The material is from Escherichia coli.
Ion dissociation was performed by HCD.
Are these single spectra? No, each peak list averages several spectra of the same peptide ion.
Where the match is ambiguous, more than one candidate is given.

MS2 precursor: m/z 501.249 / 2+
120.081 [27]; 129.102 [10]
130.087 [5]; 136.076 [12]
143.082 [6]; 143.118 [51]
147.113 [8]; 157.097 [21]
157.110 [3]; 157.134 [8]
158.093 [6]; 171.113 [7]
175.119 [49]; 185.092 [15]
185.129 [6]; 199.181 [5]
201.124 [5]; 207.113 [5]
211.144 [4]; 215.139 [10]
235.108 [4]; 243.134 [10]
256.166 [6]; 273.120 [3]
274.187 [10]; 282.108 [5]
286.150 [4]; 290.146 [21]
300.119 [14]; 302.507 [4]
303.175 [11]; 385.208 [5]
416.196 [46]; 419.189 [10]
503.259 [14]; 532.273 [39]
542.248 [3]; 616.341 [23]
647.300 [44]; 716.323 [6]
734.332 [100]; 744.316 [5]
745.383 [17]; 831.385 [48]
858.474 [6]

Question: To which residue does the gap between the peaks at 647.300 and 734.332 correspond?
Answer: The two peaks differ by 87.032; this matches serine (S), residue mass 87.032.

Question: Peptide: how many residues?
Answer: 9 residues.

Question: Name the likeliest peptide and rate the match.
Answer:
#1 GIPSDLEDR - 0.99

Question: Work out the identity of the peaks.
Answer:
a2	143.118
int(PS-CO)	157.097
y1-H2O	157.110
y1-NH3	158.093
b2	171.113
y1	175.119
int(PS)	185.092
int(IP)	211.144
int(LE-CO)	215.139
int(LE)	243.134
y2-NH3	273.120
int(PSD-H2O)	282.108
y2	290.146
int(PSD)	300.119
y7++	416.196
y3	419.189
y4	532.273
int(PSDLE)	542.248
y5	647.300
y6-H2O	716.323
y6	734.332
y7	831.385

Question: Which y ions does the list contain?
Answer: y1, y2, y3, y4, y5, y6 and y7.

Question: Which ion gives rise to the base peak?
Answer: The peak at m/z 734.332 is assigned to y6, which represents the last 6 residues (SDLEDR), charge 1+.